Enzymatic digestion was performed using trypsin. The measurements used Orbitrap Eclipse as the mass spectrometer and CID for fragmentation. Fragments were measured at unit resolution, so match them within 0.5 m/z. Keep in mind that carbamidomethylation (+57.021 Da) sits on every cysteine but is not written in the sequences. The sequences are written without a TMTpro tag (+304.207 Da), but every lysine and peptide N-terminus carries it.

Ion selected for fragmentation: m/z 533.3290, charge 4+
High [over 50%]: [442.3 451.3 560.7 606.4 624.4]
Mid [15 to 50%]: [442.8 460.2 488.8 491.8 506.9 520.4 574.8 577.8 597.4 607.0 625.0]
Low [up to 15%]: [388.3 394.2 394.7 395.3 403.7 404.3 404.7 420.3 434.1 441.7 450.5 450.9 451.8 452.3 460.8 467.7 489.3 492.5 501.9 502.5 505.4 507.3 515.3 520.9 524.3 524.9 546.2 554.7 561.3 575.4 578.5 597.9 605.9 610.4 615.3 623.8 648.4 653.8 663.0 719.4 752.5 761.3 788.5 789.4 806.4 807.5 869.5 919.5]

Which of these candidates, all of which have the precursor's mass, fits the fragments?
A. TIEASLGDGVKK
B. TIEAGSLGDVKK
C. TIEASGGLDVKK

The peptide is TIEASLGDGVKK (A). Match counts for b and y ions: 13 for A, 9 for B and 10 for C.

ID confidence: 0.99
Peak annotations:
mz,ion
451.3,y1
491.8,y3^2
520.4,y4^2
577.8,y5^2
606.4,y6^2
663.0,y7^2
648.4,b3
719.4,b4
919.5,b6
460.2,b6^2
488.8,b7^2
574.8,b9^2
624.4,b10^2
597.4,y6-H2O^2
788.5,b5-H2O
442.3,y2^2 or y7^3
806.4,b5 or y10^2
789.4,b5-H2O isotope